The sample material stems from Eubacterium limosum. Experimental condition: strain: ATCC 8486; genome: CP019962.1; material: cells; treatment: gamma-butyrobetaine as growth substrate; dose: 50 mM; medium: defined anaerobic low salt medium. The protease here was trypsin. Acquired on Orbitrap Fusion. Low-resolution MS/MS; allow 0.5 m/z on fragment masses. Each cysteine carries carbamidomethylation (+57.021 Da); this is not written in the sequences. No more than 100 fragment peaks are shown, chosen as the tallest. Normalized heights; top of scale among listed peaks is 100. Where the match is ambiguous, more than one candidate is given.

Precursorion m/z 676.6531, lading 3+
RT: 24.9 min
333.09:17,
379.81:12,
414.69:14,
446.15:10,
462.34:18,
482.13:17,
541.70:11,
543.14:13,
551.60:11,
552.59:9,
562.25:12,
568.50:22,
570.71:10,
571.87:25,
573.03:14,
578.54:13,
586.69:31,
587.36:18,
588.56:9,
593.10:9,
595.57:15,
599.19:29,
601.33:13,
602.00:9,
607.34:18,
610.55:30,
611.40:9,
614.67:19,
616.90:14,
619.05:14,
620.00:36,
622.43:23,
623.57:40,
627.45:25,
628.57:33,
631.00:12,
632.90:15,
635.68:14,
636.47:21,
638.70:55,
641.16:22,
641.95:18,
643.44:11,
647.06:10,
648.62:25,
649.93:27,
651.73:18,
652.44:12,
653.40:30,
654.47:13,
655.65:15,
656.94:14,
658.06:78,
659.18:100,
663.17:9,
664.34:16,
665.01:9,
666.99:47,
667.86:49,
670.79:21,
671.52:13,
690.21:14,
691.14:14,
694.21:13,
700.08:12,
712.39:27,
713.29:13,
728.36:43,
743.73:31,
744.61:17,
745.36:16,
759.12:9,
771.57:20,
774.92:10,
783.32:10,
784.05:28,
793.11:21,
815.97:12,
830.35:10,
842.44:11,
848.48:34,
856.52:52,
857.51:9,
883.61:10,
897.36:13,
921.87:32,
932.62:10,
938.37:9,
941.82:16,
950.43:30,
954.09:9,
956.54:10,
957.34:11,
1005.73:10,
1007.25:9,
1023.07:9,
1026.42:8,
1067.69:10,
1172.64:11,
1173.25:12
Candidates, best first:
* DAEKEGLISEDELHQ(+0.98)GEK - 98%
Calculated mass: 2026.9331 Da
Matched intensity: 29%
Cleavages seen: 12 of 17
Protein: Ribosome-recycling factor (frr, A0AAC9QXQ1)
Location: 141-158
Species: Eubacterium limosum
Assignments: 333.09 = y3, 462.34 = y4, 586.69 = y10++, 599.19 = y5, 638.70 = y17+++, 643.44 = y11++, 659.18 = b12++, 700.08 = y12++, 712.39 = y6, 713.29 = y6 13C, 728.36 = y13++, 784.05 = b14++ or y14-H2O++, 793.11 = y14++, 848.48 = b15++, 856.52 = b8, 857.51 = b8 13C, 921.87 = y16++, 956.54 = y8, 957.34 = y17++, 1172.64 = y10